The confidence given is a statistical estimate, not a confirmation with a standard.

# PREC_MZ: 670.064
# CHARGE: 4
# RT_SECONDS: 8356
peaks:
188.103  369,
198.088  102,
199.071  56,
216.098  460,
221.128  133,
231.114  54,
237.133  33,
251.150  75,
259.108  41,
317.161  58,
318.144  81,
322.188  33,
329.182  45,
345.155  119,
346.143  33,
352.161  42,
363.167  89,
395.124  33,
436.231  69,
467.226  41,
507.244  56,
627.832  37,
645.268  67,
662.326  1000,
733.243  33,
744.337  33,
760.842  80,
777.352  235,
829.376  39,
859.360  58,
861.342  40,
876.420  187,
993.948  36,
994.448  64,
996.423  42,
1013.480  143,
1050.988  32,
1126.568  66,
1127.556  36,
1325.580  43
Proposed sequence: NTFSQLSELHC(triox)DKLHVDPENFR
P(correct): 85%
Close rivals: none of these 15%
Formula: C114H173N33O40S; Calculated monoisotopic mass: 2676.2238 Da; Intensity explained: 83%; Bonds covered: 13 of 21; Precursor neutral mass: 2676.227 Da; Residues whose order the peaks leave open: N1-T2, S4-L6, S7-L9, C11-D12, P18-E19, F21-R22
Fragment assignments:
ion	m/z
y2	322.188
y3	436.231
y5	662.326
y6	777.352
y7	876.420
y8	1013.480
y8++	507.244
y9	1126.568
y10++	627.832
y12++	760.842
y13++	829.376
y16++	993.948
b2	216.098
b3	363.167
b2-H2O	198.088
b2-NH3	199.071
b3-H2O	345.155
b3-NH3	346.143
a2	188.103
HV internal	237.133
LH internal	251.150
SQL internal	329.182
HVD internal	352.161
C(triox)DK internal	395.124
SELH internal	467.226
y16++ M+1	994.448

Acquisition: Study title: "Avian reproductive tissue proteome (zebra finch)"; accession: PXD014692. This one is from Taeniopygia guttata. The sample: run type: fraction series; extract: RIPA buffer protein extract, SDS-PAGE in-gel tryptic digest. Digest: trypsin. Peptides were fragmented with HCD and the spectra were recorded on Q Exactive.